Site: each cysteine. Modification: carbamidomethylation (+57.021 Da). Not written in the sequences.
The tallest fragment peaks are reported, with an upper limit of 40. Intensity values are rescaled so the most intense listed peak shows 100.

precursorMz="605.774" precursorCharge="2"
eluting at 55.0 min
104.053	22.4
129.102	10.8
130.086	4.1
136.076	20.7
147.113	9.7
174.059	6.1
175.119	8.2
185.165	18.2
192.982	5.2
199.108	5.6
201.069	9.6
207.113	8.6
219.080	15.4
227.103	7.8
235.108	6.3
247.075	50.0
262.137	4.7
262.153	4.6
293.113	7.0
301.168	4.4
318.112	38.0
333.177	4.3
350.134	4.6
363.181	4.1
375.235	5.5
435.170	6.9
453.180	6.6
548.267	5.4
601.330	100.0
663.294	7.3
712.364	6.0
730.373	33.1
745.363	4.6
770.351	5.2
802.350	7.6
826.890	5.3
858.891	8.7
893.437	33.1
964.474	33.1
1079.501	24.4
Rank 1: MDAYEPEISR (prob. 99%)
Mods: none; Theoretical neutral mass: 1209.5336 Da; Share of listed intensity explained: 77%; Protein match: Signal peptidase complex subunit 2 (SPCS2, Q15005); Organism: Homo sapiens
Explained peaks:
104.053	22.4 imm M
129.102	10.8 none
130.086	4.1 none
136.076	20.7 imm Y
147.113	9.7 none
174.059	6.1 none
175.119	8.2 y1
185.165	18.2 none
192.982	5.2 none
199.108	5.6 EP-CO internal
201.069	9.6 none
207.113	8.6 AY-CO internal
219.080	15.4 a2
227.103	7.8 EP internal
235.108	6.3 AY internal
247.075	50.0 b2
262.137	4.7 none
262.153	4.6 y2
293.113	7.0 YE internal
301.168	4.4 y5++
318.112	38.0 b3
333.177	4.3 none
350.134	4.6 DAY internal
363.181	4.1 none
375.235	5.5 y3
435.170	6.9 none
453.180	6.6 none
548.267	5.4 none
601.330	100.0 y5
663.294	7.3 none
712.364	6.0 y6-H2O
730.373	33.1 y6
745.363	4.6 none
770.351	5.2 none
802.350	7.6 none
826.890	5.3 none
858.891	8.7 none
893.437	33.1 y7
964.474	33.1 y8
1079.501	24.4 y9

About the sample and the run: The biological material was derived from Homo sapiens. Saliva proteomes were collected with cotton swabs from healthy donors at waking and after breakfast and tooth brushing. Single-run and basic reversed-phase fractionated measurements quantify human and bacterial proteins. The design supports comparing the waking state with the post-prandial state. Sample conditions: material: saliva; clinical group: healthy; fraction: 6. Fragmentation method: HCD.